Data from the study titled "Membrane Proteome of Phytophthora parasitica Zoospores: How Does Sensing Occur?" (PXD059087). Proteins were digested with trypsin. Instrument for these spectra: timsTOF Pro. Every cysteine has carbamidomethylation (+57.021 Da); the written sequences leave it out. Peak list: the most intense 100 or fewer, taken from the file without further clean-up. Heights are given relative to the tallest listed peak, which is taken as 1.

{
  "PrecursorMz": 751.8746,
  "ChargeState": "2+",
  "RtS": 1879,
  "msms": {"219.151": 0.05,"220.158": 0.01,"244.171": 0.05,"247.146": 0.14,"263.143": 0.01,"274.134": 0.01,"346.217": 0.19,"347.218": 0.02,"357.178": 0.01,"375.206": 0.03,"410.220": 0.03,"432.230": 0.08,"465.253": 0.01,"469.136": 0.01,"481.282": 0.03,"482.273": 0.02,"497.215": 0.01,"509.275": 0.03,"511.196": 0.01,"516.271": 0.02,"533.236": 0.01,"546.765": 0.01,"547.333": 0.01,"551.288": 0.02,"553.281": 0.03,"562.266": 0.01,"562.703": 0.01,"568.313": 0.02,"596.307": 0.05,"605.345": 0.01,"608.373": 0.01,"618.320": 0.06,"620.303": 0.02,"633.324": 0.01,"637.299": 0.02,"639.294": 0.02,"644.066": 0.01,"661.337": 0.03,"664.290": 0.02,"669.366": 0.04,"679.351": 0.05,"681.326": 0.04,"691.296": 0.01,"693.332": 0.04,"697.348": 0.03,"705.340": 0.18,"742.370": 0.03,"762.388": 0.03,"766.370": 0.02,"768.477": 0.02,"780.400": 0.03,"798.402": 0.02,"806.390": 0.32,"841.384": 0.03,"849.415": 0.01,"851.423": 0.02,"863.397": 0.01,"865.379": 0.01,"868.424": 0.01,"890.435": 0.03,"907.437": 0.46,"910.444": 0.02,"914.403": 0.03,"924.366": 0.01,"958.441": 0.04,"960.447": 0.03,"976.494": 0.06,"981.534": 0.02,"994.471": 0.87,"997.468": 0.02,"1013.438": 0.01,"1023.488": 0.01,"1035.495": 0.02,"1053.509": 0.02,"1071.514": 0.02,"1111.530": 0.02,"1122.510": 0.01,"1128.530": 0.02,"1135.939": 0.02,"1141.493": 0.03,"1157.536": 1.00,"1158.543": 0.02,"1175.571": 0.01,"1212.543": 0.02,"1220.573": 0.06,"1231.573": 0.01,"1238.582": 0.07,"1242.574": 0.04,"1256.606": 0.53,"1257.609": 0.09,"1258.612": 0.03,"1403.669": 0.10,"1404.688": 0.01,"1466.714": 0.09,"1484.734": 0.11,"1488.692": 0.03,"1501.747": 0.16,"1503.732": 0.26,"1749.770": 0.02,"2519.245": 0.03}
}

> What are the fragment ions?
375.21 (y3) | 432.23 (y4) | 618.32 (y5) | 705.34 (y6) | 806.39 (y7) | 907.44 (y8) | 994.47 (y9) | 1157.54 (y10) | 1256.61 (y11) | 1403.67 (y12) | 247.15 (b2) | 346.22 (b3) | 509.28 (b4) | 596.31 (b5) | 697.35 (b6) | 798.40 (b7) | 1071.51 (b9) | 1128.53 (b10) | 1238.58 (y11-H2O) | 693.33 (y12-H2O^2) | 679.35 (b6-H2O) | 780.40 (b7-H2O) | 1053.51 (b9-H2O) | 219.15 (a2) | 481.28 (a4) | 568.31 (a5) | 669.37 (a6) | 347.22 (b3 13C) | 1158.54 (y10 13C) | 1257.61 (y11 13C) | 1258.61 (y11 13C2)

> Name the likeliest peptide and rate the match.
VFVYSTTSWGMPK (confident, 99%)

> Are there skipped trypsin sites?
No site was missed.

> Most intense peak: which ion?
The peak at m/z 1157.536 comes from y10, that is, the last 10 residues (YSTTSWGMPK), charge 1+.